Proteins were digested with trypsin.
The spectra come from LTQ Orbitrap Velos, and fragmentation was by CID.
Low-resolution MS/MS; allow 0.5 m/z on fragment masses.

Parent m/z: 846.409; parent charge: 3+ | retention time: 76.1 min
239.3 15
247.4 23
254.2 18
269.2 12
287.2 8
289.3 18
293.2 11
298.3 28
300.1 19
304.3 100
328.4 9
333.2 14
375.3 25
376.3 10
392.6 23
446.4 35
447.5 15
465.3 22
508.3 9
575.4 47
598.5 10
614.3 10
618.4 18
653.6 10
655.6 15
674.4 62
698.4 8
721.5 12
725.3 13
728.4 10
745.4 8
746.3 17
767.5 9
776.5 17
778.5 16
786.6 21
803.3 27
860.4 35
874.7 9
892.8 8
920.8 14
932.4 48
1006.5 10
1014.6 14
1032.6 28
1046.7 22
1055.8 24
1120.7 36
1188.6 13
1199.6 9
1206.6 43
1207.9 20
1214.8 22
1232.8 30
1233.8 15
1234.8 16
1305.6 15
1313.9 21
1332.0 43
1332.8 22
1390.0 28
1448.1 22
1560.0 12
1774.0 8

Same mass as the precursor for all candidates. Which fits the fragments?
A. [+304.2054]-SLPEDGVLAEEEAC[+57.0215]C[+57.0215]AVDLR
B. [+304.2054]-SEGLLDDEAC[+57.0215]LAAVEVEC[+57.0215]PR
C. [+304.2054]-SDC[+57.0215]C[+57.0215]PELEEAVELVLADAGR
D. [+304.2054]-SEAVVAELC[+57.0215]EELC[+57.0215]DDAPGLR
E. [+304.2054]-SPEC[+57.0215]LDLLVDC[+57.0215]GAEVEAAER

The answer is [+304.2054]-SPEC[+57.0215]LDLLVDC[+57.0215]GAEVEAAER, option E. Tally of matched b and y ions: 3 for A, 2 for B, 1 for C, 3 for D and 16 for E.

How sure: 0.99
Labelled peaks:
ion	m/z
y2	304.3
y6	674.4
b14 2+	932.4
y5	575.4
y11	1206.6
b9	1332.0
y4	446.4
b8	1232.8
y3	375.3
b16 2+	1046.7
b9 iso1	1332.8
b8-H2O	1214.8
y7-NH3	786.6
b9-H2O	1313.9
b3	618.4
b4	778.5
y12	1305.6
b8 iso1	1233.8
y11-H2O	1188.6
b6	1006.5
y12 2+	653.6
y8	874.7
y2-NH3	287.2